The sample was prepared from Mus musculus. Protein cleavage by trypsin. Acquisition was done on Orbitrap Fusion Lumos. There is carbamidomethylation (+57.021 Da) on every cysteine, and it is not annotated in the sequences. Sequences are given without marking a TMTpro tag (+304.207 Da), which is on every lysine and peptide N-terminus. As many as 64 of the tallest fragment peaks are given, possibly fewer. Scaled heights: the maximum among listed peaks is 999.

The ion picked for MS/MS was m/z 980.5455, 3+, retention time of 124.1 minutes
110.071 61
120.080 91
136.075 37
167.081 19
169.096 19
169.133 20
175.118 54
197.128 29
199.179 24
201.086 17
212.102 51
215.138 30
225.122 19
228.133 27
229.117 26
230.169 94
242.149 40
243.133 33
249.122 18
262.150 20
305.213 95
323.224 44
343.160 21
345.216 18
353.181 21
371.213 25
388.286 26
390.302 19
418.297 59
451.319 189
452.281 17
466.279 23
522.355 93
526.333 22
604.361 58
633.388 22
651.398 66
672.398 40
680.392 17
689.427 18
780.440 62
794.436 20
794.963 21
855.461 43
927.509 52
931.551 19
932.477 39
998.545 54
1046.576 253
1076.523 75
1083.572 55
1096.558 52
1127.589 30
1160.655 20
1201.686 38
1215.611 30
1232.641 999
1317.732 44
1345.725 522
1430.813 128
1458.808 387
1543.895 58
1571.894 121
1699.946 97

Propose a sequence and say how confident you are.
LRDLEDADLLIQLEAFEEAK
Certainty: high

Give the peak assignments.
451.319 y1, 522.355 y2, 651.398 y3, 780.440 y4, 927.509 y5, 998.545 y6, 1127.589 y7, 418.297 b1, 689.427 b3, 345.216 b3^2, 931.551 b5, 466.279 b5^2, 1046.576 b6, 1232.641 b8, 1345.725 b9, 1458.808 b10, 1571.894 b11, 1699.946 b12, 633.388 y3-H2O, 672.398 b3-NH3, 1215.611 b8-NH3, 390.302 a1, 1317.732 a9, 1430.813 a10, 1543.895 a11, 201.086 internal-EA, 215.138 internal-LE-CO, 225.122 internal-LE-H2O, 229.117 internal-DL, 242.149 internal-IQ, 243.133 internal-LE, 120.080 F immonium, 305.213 cleaved tag

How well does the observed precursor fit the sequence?
The theoretical value, m/z 980.5456, yields a relative error of -0.1 ppm.

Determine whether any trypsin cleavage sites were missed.
The number of missed sites is 1: after R2.

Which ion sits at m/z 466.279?
m/z 466.279 is assigned as b5^2, that is, the first 5 residues (LRDLE), charge 2+.